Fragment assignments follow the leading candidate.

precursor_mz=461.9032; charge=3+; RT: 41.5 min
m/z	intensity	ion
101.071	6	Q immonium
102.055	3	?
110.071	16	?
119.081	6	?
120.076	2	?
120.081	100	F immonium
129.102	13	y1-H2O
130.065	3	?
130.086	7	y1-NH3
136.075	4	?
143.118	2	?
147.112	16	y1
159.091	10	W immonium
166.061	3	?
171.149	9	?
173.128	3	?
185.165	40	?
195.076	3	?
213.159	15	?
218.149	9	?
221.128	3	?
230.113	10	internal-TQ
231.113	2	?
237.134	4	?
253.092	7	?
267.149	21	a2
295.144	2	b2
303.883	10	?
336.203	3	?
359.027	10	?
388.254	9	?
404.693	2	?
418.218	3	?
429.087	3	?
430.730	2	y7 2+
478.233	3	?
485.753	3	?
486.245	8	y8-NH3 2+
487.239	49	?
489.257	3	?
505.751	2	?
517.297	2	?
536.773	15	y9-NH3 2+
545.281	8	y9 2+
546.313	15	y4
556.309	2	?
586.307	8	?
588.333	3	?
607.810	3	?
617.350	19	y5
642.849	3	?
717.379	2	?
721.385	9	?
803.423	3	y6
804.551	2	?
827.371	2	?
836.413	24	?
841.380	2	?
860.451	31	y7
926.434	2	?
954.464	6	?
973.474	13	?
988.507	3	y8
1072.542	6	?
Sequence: FFTQGWAGWRK
Reliability: 0.99
Mods: none | Chemical formula: C68H90N18O14 | Calculated monoisotopic mass: 1382.6884 Da | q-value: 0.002 | Taxon: Homo sapiens | Order not shown by the fragments: G8-R10
Probable co-eluting peptide: VLVVHDGFEGLAK, 3+, precursor 461.93. Ions: b2 213.159, y2 218.149, y4 388.254, y5 517.297, y7 721.385, y8 836.413, y9 973.474, y10 1072.542

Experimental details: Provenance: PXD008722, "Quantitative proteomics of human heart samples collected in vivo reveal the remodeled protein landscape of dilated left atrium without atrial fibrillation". The sample comes from Homo sapiens. Conditions of this sample: material: right atrium biopsy; clinical group: mitral valve regurgitation; fraction: 8. Proteins were digested with trypsin. The spectra come from Q Exactive, and fragmentation was by HCD.